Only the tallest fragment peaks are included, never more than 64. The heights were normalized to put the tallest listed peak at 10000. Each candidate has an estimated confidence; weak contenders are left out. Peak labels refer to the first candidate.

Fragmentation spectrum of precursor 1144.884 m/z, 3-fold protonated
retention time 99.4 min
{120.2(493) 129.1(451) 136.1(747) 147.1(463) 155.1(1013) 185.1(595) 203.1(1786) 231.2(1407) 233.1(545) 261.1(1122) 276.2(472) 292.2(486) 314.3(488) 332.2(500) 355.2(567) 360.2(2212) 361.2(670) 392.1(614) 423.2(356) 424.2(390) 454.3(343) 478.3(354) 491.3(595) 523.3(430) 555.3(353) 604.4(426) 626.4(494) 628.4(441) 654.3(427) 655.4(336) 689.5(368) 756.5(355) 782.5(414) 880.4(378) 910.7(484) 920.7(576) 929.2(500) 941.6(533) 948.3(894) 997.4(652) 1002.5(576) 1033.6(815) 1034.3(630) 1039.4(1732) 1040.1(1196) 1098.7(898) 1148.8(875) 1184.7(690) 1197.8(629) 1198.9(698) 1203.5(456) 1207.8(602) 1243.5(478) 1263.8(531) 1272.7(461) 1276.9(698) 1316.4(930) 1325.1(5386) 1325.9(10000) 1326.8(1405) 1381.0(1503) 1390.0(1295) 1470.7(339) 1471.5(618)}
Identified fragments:
* 147.1 = y1
* 1098.7 = y21++
* 1148.8 = y22++
* 1325.9 = y26++
* 1390.0 = y27++
* 1471.5 = y28++
* 231.2 = b2
* 360.2 = b3
* 491.3 = b4
* 654.3 = b5
* 782.5 = b6
* 129.1 = y1-H2O
* 1033.6 = y20-H2O++
* 1381.0 = y27-H2O++
* 948.3 = b8-H2O
* 203.1 = a2
* 332.2 = a3
* 120.2 = immonium F
* 136.1 = immonium Y
* 361.2 = b3 isotope
Top candidate: VMEMYQPSAVVLQCGADSLSGDRLGCFNLTVK isolated at M+1 (confidence 65%); else VMEMYQ[Deamidated]PSAVVLQCGADSLSGDRLGCFNLTVK (confidence 10%); else VMEMYQPSAVVLQ[Deamidated]CGADSLSGDRLGCFNLTVK (confidence 5%)
Observed mass: 3431.630 Da (M+1 peak)

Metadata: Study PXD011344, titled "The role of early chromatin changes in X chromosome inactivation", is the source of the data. Organism(s): Mus musculus. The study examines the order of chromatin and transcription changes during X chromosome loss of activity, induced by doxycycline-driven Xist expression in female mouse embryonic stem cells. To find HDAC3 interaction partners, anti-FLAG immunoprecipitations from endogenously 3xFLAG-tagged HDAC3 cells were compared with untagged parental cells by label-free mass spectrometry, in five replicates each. Sample conditions: strain: TX1072 female embryonic stem cell line or derived clone; material: embryonic stem cell nuclear extract; extract: anti-FLAG immunoprecipitation, on-bead digest. The protein sample was treated with trypsin for digestion. The measurements used Orbitrap Fusion as the mass spectrometer and HCD for fragmentation. Fragment masses are of low resolution, good to about 0.5 m/z.